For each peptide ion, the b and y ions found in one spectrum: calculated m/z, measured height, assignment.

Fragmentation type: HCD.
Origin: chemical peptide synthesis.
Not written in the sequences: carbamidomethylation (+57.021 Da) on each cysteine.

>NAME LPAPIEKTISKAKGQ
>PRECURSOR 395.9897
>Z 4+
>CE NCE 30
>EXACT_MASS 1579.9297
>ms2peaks
650.385:999 y12++,
433.926:809 y12+++,
618.357:250 y6,
545.317:220 y10++,
601.859:190 y11++,
685.904:190 y13++,
489.956:160 y14+++,
403.230:150 y4,
832.489:150 y8,
211.144:140 b2,
457.605:110 y13+++,
480.795:90 y9++,
332.193:80 y3,
531.325:80 y5,
416.748:60 y8++,
731.441:60 y7,
309.682:50 y6++,
379.234:50 b4,
147.076:40 y1,
204.098:40 y2,
960.584:40 y9,
1089.626:40 y10,
417.255:30 b12+++,
282.181:20 b3,
366.224:20 y7++,
621.361:20 b6

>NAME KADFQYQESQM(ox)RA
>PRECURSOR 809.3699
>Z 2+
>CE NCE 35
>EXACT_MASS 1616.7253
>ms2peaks
315.166:999 b3,
1028.447:679 y8,
608.282:519 y5,
865.383:519 y7,
200.139:480 b2,
737.325:360 y6,
462.235:280 b4,
590.293:240 b5,
1156.505:240 y9,
246.156:200 y2,
753.357:200 b6,
1010.458:200 b8,
764.846:160 b12++,
1489.638:160 y12,
881.415:120 b7,
1303.574:120 y10,
1418.600:120 y11,
393.191:80 y3,
521.250:80 y4,
1097.490:80 b9

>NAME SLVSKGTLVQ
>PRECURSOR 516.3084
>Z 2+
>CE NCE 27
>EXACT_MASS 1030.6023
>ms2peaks
147.076:999 y1,
201.123:619 b2,
831.493:470 y8,
732.425:310 y7,
885.540:220 b9,
246.145:200 y2,
786.472:160 b8,
300.192:100 b3,
416.250:70 y8++,
645.393:40 y6,
673.388:40 b7,
359.229:20 y3,
387.224:20 b4,
393.740:20 b8++,
515.319:20 b5,
517.298:10 y5

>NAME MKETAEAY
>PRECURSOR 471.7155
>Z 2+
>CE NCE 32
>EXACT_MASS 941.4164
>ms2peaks
182.081:999 y1,
253.118:250 y2,
690.313:130 b6,
761.350:120 b7,
561.270:90 b5,
389.185:80 b3,
811.383:70 y7,
260.143:50 b2,
490.233:40 b4,
345.660:10 b6++

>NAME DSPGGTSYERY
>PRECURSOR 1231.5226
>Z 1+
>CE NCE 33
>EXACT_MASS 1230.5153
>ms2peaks
1116.496:999 y10,
338.182:150 y2,
1029.464:80 y9,
1050.449:60 b10,
717.320:30 y5,
630.288:20 y4,
765.305:20 b8,
932.411:20 y8,
467.225:10 y3,
515.210:10 b6,
602.242:10 b7,
875.389:10 y7,
894.348:10 b9

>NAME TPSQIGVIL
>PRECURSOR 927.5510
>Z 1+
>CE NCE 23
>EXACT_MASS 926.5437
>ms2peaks
796.456:999 b8,
683.372:939 b7,
527.282:410 b5,
414.198:170 b4,
584.304:130 b6,
514.360:60 y5,
729.451:50 y7,
642.419:40 y6

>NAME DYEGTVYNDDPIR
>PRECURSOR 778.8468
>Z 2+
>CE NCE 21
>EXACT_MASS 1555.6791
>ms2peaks
892.416:999 y7,
1149.553:410 y10,
991.484:350 y8,
279.098:330 b2,
729.353:300 y6,
639.802:250 y11++,
408.140:190 b3,
385.256:180 y3,
665.278:180 b6,
566.209:150 b5,
1092.532:130 y9,
1278.596:110 y11,
500.283:90 y4,
615.310:90 y5,
465.162:80 b4,
828.341:60 b7,
175.119:50 y1,
575.280:30 y10++,
721.333:30 y12++,
1172.438:20 b10,
942.384:10 b8,
1057.411:10 b9,
1382.575:10 b12

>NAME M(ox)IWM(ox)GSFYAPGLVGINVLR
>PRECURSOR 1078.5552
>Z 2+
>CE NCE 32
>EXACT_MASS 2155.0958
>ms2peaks
1037.647:999 y10,
1108.684:390 y11,
1271.747:290 y12,
1562.869:230 y15,
447.206:200 b3,
671.420:170 y6,
1418.815:170 y13,
261.127:110 b2,
501.314:80 y4,
770.488:80 y7,
1505.848:70 y14,
175.119:60 y1,
594.241:60 b4,
288.203:40 y2,
940.594:40 y9,
1709.904:40 y16,
738.295:30 b6,
387.271:20 y3,
651.263:20 b5,
883.572:20 y8,
885.363:20 b7,
1048.427:20 b8,
1119.464:20 b9

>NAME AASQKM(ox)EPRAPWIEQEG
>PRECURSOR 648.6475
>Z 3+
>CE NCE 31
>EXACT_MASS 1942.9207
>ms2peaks
685.338:999 b12++,
741.880:949 b13++,
806.401:749 b14++,
870.430:350 b15++,
205.082:150 y2,
333.140:140 y3,
762.345:100 b7,
143.081:80 b2,
230.114:80 b3,
358.172:60 b4,
486.267:60 b5,
592.298:60 b11++,
543.772:50 b10++,
633.302:50 b6,
462.183:20 y4,
508.253:20 b9++,
1086.536:20 b10,
1369.668:20 b12

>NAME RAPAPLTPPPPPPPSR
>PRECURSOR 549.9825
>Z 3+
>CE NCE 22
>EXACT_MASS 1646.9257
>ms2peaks
471.264:999 y9++,
707.420:490 b7,
374.211:110 y7++,
422.737:110 y8++,
747.415:90 y7,
844.468:90 y8,
650.362:50 y6,
451.266:40 b9++,
606.372:40 b6,
521.788:30 y10++,
941.520:30 y9,
354.214:20 b7++,
402.740:20 b8++,
499.793:20 b10++,
553.309:20 y5,
325.685:10 y6++